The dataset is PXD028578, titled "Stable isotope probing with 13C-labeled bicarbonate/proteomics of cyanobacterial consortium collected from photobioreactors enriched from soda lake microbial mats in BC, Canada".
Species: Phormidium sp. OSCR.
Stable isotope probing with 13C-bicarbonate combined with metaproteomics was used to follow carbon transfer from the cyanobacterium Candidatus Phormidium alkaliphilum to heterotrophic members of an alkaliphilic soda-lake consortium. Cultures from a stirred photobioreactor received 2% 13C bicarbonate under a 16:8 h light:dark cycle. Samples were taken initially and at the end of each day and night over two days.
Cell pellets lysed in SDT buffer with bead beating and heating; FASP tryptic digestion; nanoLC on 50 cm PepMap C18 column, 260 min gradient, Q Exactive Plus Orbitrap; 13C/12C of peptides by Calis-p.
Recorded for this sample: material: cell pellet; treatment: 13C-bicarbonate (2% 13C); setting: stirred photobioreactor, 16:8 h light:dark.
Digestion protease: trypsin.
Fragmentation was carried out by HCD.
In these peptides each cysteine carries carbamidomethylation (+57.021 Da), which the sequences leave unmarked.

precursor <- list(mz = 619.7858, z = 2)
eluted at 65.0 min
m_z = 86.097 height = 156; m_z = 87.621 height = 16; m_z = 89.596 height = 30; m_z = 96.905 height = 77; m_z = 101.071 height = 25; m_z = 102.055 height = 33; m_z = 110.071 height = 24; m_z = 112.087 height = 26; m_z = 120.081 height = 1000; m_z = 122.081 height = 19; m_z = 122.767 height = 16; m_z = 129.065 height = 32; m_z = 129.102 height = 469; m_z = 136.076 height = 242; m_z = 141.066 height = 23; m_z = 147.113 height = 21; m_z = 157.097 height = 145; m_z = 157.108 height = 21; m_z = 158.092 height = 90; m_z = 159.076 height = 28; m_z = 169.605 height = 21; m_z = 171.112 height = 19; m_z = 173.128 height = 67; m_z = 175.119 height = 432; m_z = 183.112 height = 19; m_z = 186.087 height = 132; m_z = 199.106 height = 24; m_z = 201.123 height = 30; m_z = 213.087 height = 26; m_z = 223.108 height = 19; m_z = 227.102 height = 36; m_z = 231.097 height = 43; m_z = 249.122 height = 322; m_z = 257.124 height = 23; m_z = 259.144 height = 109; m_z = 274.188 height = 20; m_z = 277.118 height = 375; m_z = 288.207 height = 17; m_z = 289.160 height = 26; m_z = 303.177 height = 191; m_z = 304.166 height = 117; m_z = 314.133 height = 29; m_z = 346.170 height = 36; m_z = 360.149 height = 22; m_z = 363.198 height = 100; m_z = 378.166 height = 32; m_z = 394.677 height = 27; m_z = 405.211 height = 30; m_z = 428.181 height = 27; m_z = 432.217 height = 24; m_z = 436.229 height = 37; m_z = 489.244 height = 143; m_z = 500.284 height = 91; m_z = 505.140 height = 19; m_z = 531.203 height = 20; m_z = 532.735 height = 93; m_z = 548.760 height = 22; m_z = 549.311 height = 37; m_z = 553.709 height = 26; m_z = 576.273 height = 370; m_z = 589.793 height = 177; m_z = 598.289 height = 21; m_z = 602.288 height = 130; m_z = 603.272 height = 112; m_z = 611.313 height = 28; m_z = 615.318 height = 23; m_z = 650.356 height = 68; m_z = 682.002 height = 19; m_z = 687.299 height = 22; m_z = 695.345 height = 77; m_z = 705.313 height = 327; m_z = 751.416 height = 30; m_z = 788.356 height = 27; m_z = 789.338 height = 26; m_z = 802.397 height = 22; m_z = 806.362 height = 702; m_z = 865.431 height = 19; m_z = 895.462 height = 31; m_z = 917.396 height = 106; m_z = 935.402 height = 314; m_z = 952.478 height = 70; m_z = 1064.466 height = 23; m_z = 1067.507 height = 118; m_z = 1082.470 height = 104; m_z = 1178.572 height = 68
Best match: GVFETESGEQR
Reliability: 99%
Theoretical neutral mass: 1237.5575 Da; Error: -0.4 ppm; Cleavages seen: 9 of 10; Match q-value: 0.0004; Measured neutral mass: 1237.557 Da; Residues whose order the peaks leave open: G1-V2
Ions assigned: y1 (175.119); y2 (303.177); y3 (432.217); y4 (489.244); y5 (576.273); y6 (705.313); y7 (806.362); y8 (935.402); y9 (1082.470); b2 (157.097); b3 (304.166); b10 (1064.466); y1-H2O (157.108); y1-NH3 (158.092); y6-H2O (687.299); y7-H2O (788.356); y7-H2O(2+) (394.677); y8-H2O (917.396); y9-H2O(2+) (532.735); b8-H2O (789.338); a2 (129.102); int ET-H2O (213.087); int ET (231.097); int FE-CO (249.122); int FE (277.118); int FET (378.166); Imm-Q (101.071); Imm-E (102.055); Imm-R-NH3 (112.087); Imm-F (120.081)